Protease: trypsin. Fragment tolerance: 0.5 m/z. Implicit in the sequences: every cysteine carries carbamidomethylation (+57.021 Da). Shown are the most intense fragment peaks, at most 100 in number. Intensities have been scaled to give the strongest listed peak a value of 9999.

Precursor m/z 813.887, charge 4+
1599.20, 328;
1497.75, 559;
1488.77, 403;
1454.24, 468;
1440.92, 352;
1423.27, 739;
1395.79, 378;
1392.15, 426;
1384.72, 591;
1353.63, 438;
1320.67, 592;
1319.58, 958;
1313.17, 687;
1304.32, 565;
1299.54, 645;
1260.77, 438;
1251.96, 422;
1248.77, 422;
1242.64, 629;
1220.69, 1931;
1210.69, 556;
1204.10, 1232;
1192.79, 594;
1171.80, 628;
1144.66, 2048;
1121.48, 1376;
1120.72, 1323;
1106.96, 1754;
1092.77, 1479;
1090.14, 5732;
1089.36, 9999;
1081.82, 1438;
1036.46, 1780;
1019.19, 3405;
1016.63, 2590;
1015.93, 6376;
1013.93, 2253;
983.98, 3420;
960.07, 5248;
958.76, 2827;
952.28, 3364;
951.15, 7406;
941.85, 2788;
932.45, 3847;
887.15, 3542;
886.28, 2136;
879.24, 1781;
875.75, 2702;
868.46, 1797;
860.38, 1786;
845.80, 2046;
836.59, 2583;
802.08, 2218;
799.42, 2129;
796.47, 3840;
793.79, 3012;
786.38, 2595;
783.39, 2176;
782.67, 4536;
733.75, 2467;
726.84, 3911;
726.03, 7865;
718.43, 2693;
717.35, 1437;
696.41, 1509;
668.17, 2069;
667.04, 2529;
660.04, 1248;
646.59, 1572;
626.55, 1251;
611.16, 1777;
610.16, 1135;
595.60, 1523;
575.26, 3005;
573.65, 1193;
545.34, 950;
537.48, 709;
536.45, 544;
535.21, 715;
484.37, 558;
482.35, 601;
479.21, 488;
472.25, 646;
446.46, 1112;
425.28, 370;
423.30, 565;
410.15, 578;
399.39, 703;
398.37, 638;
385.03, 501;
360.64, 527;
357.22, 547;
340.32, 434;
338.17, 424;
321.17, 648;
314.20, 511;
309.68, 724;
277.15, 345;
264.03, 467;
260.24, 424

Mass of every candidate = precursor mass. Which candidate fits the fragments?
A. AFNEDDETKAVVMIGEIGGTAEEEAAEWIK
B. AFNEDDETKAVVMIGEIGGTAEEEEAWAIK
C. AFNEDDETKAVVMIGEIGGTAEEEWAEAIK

AFNEDDETKAVVMIGEIGGTAEEEAAEWIK, option A. Matched b and y fragment ions: 22 for A, 18 for B and 18 for C.

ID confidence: near certain
Peak identities: 260.24 y2+, 446.46 y3+, 575.26 y4+, 611.16 b11++, 646.59 y5+, 717.35 y6+, 726.03 b13++, 782.67 b14++, 802.08 b15-H2O++, 836.59 y16-H2O++, 845.80 y16++, 875.75 b16++, 932.45 b17++, 1121.48 b10+, 1204.10 b23++, 1220.69 b11+, 1304.32 b25++, 1319.58 b12+, 1320.67 b12+ M+1